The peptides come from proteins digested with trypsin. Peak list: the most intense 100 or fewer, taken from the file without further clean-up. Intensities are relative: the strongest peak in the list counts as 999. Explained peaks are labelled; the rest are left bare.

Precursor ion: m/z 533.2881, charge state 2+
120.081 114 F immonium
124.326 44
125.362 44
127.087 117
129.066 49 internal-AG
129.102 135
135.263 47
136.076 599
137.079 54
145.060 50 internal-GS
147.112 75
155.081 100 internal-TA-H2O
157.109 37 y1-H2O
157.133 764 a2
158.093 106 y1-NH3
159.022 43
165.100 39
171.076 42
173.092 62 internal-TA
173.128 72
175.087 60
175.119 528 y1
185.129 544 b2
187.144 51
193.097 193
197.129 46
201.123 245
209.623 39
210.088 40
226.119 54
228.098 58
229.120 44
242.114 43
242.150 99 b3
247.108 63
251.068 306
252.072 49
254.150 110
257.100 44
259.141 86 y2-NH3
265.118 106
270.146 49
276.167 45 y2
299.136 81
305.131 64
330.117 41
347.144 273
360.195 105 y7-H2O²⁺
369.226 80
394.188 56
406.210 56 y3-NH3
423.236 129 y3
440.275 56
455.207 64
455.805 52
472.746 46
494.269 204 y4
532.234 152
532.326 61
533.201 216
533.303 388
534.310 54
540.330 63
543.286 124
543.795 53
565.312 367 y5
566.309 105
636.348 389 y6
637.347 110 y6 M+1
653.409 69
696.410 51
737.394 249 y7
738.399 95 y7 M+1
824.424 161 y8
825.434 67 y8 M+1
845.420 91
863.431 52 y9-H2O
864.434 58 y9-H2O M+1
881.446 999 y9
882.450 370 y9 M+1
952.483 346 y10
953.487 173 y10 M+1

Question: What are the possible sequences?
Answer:
* LAGSTAAAFTR (confidence 0.99)

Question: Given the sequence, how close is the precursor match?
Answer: By calculation the m/z is 533.2880, which means an error of +0.2 ppm.

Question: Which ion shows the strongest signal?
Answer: What appears at m/z 881.446 is y9, namely the last 9 residues (GSTAAAFTR), charge 1+.